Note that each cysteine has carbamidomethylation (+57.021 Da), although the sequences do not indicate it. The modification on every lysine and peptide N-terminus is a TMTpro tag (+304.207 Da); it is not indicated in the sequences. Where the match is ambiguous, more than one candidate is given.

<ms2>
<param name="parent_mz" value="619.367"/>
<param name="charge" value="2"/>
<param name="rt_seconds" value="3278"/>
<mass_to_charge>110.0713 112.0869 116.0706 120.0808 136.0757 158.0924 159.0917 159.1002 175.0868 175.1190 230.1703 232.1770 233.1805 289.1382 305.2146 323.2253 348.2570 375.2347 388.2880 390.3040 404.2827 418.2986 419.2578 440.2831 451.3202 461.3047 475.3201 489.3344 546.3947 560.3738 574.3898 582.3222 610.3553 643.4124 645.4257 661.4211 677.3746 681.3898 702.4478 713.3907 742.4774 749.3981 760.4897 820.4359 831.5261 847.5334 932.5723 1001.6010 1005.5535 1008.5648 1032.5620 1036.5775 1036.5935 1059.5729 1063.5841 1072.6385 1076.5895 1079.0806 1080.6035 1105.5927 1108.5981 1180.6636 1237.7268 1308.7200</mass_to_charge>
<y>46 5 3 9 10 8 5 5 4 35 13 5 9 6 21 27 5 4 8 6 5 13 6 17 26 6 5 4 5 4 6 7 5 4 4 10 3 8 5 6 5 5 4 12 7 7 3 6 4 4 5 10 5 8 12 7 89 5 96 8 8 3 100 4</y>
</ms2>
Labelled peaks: y1+ = 175.1190, y7+ = 749.3981, y8+ = 820.4359, b1+ = 418.2986, b2+ = 489.3344, b3+ = 560.3738, b4+ = 661.4211, b5+ = 760.4897, b6+ = 831.5261, b7+ = 932.5723, y1-NH3+ = 158.0924, b4-H2O+ = 643.4124, b5-H2O+ = 742.4774, a1+ = 390.3040, prec-H2O++ = 610.3553, prec+ = 1237.7268, Imm-R-NH3 = 112.0869, whole tag = 305.2146
First choice: LAATVATMR
Confidence in the match: very strong, 99%
Modifications: only the fixed ones
Monoisotopic mass: 1236.7185 Da
Explained intensity: 31%
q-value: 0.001
Protein: Conserved oligomeric Golgi complex subunit 7 (Cog7, Q3T1G7)
Protein's organism: Rattus norvegicus
Precursor neutral mass: 1236.719 Da
Order not shown by the fragments: none

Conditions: The sample was taken from Rattus norvegicus. Conditions of this sample: material: hippocampus; time: aged (70 weeks old at start); tmt mix: ethanol gavage and water gavage rats; fraction: 13. Digestion: trypsin. Note that the instrument was Q Exactive HF.